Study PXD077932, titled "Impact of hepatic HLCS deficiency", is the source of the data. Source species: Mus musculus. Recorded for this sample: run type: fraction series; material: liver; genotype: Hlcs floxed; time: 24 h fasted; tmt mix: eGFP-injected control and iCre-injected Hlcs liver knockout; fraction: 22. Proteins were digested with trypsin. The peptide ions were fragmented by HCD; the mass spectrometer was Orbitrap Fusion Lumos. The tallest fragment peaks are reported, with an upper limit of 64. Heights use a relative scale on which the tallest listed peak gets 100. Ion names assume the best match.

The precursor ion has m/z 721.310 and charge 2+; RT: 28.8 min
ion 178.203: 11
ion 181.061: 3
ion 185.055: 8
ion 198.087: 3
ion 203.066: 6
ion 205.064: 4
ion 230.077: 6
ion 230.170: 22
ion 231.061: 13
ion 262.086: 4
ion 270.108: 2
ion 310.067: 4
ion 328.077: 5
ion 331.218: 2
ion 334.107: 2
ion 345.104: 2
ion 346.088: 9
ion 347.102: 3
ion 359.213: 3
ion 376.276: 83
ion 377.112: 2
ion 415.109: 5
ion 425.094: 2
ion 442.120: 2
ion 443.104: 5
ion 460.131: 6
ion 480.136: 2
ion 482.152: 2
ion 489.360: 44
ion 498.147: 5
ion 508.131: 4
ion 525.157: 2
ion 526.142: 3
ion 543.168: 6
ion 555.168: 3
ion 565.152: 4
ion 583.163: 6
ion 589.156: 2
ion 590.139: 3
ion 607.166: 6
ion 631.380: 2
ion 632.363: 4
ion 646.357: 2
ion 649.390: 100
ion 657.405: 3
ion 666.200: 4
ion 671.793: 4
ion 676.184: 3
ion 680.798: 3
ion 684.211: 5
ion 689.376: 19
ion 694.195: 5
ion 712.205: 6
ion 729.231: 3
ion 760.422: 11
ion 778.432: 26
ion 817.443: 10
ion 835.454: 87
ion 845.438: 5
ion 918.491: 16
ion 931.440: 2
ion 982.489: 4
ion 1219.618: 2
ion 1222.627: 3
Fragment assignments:
mz,ion
376.276,y1
489.360,y2
649.390,y3
778.432,y4
835.454,y5
982.489,y6
231.061,b2
346.088,b3
460.131,b4
607.166,b5
631.380,y3-H2O
632.363,y3-NH3
760.422,y4-H2O
817.443,y5-H2O
918.491,y6-CH4SO
328.077,b3-H2O
442.120,b4-H2O
443.104,b4-NH3
543.168,b5-CH4SO
589.156,b5-H2O
590.139,b5-NH3
729.231,b7-CH4SO
203.066,a2
205.064,M(ox)G internal
230.077,DN internal
262.086,NM(ox) internal
334.107,M(ox)GE internal
345.104,DDN internal
347.102,GEC(cam) internal
377.112,DNM(ox) internal
230.170,tag ion
Leading candidate: DDDNM(ox)GEC(cam)LK(tmt)
Confidence: confident, 99%
Alternative assignments: -
Modifications: oxidation on M5, carbamidomethylation on C8 and a TMT 6/10/11-plex tag on K10
Theoretical neutral mass: 1440.6064 Da
Backbone bonds with an ion: 8 of 9